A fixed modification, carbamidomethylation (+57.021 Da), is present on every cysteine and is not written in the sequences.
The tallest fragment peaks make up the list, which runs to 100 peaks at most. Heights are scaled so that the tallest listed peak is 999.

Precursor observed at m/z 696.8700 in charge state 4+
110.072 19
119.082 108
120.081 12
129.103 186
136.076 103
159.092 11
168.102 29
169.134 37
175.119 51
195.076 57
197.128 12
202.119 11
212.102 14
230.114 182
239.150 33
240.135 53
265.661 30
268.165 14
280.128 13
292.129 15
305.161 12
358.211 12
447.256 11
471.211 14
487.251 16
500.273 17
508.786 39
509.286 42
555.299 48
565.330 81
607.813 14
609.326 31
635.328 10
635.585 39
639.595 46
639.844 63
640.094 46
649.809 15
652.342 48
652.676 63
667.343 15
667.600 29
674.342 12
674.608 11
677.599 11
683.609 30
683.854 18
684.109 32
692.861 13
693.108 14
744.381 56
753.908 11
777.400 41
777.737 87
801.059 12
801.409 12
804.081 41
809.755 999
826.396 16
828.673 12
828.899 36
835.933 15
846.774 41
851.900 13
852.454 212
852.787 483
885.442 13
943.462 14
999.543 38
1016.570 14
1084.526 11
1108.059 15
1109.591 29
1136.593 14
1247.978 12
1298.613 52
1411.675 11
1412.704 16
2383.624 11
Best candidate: TQKPVFEERYTFEIPFLEAQRR
Assignment confidence: 0.99
Modified residues: none; Elemental formula: C128H194N34O36; Calculated monoisotopic mass: 2783.4395 Da; Precursor error: +4.1 ppm; Backbone bonds with an ion: 11 of 21; Organism: Homo sapiens; Neutral mass: 2783.451 Da; Order not shown by the fragments: T1-Q2, F6-E7, R9-Y10, T11-E13, P15-E18, A19-R21
Peak identities: 120.08 Imm-F; 136.08 Imm-Y; 169.13 int. PV-CO; 175.12 y1; 197.13 int. PV; 202.12 a2; 212.10 b2-H2O; 230.11 b2; 265.66 y4++; 358.21 b3; 500.27 y8-NH3++; 508.79 y8++; 509.29 y8++ 13C; 565.33 y9++; 609.33 y14+++; 639.60 y20++++; 639.84 y20++++ 13C; 640.09 y20++++ 13C2; 652.34 y15+++; 652.68 y15+++ 13C; 744.38 y17+++; 753.91 y12++; 777.40 y18+++; 777.74 y18+++ 13C; 809.76 y19+++; 852.45 y20+++; 852.79 y20+++ 13C; 999.54 y8-NH3; 1016.57 y8

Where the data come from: This sample is of Homo sapiens origin. Digested with trypsin. Ions fragmented via HCD.